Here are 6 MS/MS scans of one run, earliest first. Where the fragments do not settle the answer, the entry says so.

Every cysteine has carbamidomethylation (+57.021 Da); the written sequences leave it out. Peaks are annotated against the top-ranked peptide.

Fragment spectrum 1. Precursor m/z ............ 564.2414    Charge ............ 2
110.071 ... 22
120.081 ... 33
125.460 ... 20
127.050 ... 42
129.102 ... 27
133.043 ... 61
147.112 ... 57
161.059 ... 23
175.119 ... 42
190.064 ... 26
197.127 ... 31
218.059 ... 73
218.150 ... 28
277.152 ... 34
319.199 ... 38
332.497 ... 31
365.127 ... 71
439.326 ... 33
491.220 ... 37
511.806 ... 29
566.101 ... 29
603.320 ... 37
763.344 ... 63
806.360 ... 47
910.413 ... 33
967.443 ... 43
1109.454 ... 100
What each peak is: y(1) (147.112); y(2) (218.150); y(3) (319.199); y(5) (603.320); y(6) (763.344); y(7) (910.413); y(8) (967.443); b(2) (218.059); b(3) (365.127); y(1)-H2O (129.102); a(1) (133.043); a(2) (190.064); imm. H (110.071); imm. F (120.081)
Sequence: CGFCFHTAK, probability 99%
Molecular formula: C49H70N14O13S2

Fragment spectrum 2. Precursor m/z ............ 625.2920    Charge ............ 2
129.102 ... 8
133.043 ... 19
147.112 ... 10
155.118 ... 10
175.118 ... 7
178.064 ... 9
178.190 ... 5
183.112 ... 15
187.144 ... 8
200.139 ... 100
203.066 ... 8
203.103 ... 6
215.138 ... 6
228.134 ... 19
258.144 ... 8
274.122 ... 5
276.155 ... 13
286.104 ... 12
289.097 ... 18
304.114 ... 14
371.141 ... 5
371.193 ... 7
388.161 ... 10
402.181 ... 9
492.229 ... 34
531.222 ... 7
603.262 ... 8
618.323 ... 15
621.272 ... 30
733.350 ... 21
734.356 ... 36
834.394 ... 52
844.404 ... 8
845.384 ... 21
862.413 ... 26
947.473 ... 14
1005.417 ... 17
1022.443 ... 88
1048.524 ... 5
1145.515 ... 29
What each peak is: y(1) (147.112); y(2) (276.155); y(4) (492.229); y(5) (621.272); y(6) (734.356); y(7) (862.413); y(8) (1022.443); b(2) (228.134); b(3) (388.161); b(7) (845.384); y(1)-H2O (129.102); y(2)-H2O (258.144); y(5)-H2O (603.262); y(7)-H2O (844.404); y(8)-NH3 (1005.417); b(3)-NH3 (371.141); a(2) (200.139); internal-LC (274.122); internal-CQ (289.097); internal-QLE (371.193); internal-LCQ (402.181); internal-CQLE (531.222); imm. C(cam) (133.043)
Sequence: NLCQLESEEK, probability 99%
Molecular formula: C50H84N14O21S

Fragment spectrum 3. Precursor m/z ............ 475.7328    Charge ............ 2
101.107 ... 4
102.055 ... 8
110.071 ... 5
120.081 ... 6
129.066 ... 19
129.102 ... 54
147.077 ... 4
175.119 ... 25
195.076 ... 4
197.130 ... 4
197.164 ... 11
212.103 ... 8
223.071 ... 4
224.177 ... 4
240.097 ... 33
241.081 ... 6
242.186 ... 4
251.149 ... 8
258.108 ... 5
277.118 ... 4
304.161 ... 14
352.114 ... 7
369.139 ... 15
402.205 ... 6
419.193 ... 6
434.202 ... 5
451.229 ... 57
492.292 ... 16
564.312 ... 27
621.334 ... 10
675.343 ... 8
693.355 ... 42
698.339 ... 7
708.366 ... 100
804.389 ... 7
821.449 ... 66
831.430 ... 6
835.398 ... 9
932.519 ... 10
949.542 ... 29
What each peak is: y(1) (175.119); y(2) (304.161); y(3) (451.229); y(4) (564.312); y(5) (693.355); b(2) (258.108); y(3)-NH3 (434.202); y(5)-H2O (675.343); y(6)-NH3 (804.389); y(6)-H2O^2+ (402.205); b(2)-H2O (240.097); b(2)-NH3 (241.081); b(3)-H2O (369.139); a(1) (102.055); imm. F (120.081)
Sequence: EQEIFER, probability 50%; alternatively EQELFER, probability 50%
I/L variants: identical fragment masses.

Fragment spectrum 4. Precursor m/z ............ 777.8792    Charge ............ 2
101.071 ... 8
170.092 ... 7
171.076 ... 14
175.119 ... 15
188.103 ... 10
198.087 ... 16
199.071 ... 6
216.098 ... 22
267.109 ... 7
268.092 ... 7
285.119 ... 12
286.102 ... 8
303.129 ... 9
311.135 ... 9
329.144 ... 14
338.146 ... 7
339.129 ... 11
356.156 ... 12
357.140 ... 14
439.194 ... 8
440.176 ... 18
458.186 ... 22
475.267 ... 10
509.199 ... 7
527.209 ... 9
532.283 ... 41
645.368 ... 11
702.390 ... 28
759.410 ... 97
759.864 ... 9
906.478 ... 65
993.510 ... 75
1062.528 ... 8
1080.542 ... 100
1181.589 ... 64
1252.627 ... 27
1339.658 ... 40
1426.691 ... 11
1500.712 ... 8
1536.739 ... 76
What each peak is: y(1) (175.119); y(6) (532.283); y(7) (645.368); y(8) (702.390); y(9) (759.410); y(10) (906.478); y(11) (993.510); y(12) (1080.542); y(13) (1181.589); y(14) (1252.627); y(15) (1339.658); y(16) (1426.691); b(2) (216.098); b(3) (303.129); y(12)-H2O (1062.528); b(2)-H2O (198.087); b(2)-NH3 (199.071); b(3)-H2O (285.119); b(3)-NH3 (286.102); b(4)-H2O (356.156); b(4)-NH3 (357.140); b(5)-NH3 (458.186); a(1) (101.071); a(2) (188.103)
Sequence: QSSATSSFGGLGGGSVR, probability 99%
Molecular formula: C63H103N21O25

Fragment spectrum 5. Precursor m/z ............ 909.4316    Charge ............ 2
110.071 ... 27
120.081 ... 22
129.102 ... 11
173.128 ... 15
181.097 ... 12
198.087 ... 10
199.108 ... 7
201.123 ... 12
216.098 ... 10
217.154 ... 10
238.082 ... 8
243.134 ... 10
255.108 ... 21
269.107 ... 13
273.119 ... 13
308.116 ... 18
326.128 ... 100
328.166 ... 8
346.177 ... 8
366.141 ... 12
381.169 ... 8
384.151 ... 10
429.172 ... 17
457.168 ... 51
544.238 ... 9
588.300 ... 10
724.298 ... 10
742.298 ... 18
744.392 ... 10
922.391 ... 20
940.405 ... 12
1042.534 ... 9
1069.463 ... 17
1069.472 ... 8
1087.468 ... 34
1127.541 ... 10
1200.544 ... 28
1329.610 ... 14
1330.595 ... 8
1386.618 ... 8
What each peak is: y(2) (217.154); b(3) (326.128); b(4) (457.168); b(7) (742.298); b(9) (940.405); b(10) (1087.468); b(10)^2+ (544.238); b(11) (1200.544); b(13) (1386.618); b(3)-H2O (308.116); b(9)-H2O (922.391); b(10)-H2O (1069.463); a(4) (429.172); internal-TV-CO (173.128); internal-PT-H2O (181.097); internal-NT-H2O (198.087); internal-PT (199.108); internal-TV (201.123); internal-NT (216.098); internal-LE (243.134); internal-GNT-H2O (255.108); internal-MH (269.107); internal-GNT (273.119); internal-PTF-H2O (328.166); internal-PTF (346.177); internal-PTFLE (588.300); imm. H (110.071); imm. F (120.081)
Sequence: GMHMPTSPTFLEGNTVV, probability 99%
Molecular formula: C79H124N20O25S2

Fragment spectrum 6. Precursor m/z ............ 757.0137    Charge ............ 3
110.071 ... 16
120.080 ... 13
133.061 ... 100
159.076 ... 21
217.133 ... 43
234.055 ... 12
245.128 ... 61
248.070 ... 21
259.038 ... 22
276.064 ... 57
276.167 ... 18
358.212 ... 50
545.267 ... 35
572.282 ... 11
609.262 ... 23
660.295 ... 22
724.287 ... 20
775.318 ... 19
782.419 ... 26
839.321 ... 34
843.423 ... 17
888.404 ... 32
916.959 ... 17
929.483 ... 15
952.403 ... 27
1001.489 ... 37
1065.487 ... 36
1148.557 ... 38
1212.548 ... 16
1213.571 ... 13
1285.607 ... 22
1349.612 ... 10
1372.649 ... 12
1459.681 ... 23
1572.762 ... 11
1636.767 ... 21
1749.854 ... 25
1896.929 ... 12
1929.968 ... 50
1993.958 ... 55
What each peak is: y(2) (276.167); y(5) (609.262); y(6) (724.287); y(7) (839.321); y(8) (952.403); y(9) (1065.487); y(10) (1212.548); y(11) (1349.612); y(14) (1636.767); y(15) (1749.854); y(16) (1896.929); y(17) (1993.958); b(2) (276.064); y(5)-CH4SO (545.267); y(6)-CH4SO (660.295); y(7)-CH4SO (775.318); y(8)-CH4SO (888.404); y(9)-CH4SO (1001.489); y(10)-CH4SO (1148.557); y(11)-CH4SO (1285.607); y(12)-CH4SO (1372.649); y(13)-CH4SO (1459.681); y(14)-CH4SO (1572.762); y(17)-CH4SO (1929.968); a(2) (248.070); internal-PFL (358.212); imm. H (110.071); imm. F (120.080)
Sequence: DCPFLISSHFLLDDGM(ox)ETR, probability 99%
Molecular formula: C98H149N25O33S2

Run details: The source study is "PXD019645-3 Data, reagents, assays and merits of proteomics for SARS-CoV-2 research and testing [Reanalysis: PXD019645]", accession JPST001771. Sample conditions: material: cells. Enzymatic digestion was performed using trypsin. The instrument used was Orbitrap Fusion Lumos.